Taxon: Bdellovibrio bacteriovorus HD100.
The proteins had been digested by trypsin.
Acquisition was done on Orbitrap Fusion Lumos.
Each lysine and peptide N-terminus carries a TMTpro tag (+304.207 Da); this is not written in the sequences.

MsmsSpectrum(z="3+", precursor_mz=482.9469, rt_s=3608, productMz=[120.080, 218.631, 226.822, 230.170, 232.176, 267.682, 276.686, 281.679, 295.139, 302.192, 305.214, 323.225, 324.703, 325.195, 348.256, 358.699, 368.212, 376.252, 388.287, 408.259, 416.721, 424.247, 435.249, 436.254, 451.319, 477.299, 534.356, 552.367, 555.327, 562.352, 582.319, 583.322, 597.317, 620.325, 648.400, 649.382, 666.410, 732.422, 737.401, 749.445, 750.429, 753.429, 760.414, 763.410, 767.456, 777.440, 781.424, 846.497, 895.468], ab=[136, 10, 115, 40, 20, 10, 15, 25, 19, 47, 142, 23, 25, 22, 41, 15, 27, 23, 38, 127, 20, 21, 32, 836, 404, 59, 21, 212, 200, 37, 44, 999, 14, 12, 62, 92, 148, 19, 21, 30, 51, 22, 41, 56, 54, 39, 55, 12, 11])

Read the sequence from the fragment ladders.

The precursor sits at m/z 482.9469 with charge 3+, so the neutral mass is 1445.819 Da.

y series, C-terminal end first, starting from the mass of water plus a proton (19.018):
y1 451.319: +432.301 = K(+304.21)
y2 552.367: +101.048 = T
y3 666.410: +114.043 = N
y4 767.456: +101.046 = T
From the last y ion up to MH+: 679.37 = an unassigned stretch

The b ladder begins at 1.007 (a proton) and is read from the N-terminus:
b1 436.254: +435.247 = M with the terminal +304.21
b2 583.322: +147.068 = F
b4 781.424: +198.102 = maybe P + T; order not shown
b5 895.468: +114.044 = N
From the end of the b ladder to the whole peptide (MH+, less water): 533.35 = maybe K(+304.21) + T; order not shown

From b 583.322, y 767.456 and the neutral mass: 97.06 = P

MFPTNTK is the matched peptide, and its calculated mass is 1445.820 Da.

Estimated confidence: secure
Ion assignments:
120.08	imm(F)
267.68	y2-H2O++
276.69	y2++
305.21	whole tag
324.70	y3-H2O++
325.20	y3-NH3++
408.26	a1+
424.25	y5-NH3++
436.25	b1+
451.32	y1+
534.36	y2-H2O+
552.37	y2+
555.33	a2+
583.32	b2+
648.40	y3-H2O+
649.38	y3-NH3+
666.41	y3+
749.45	y4-H2O+
750.43	y4-NH3+
753.43	a4+
763.41	b4-H2O+
767.46	y4+
781.42	b4+
846.50	y5-H2O+
895.47	b5+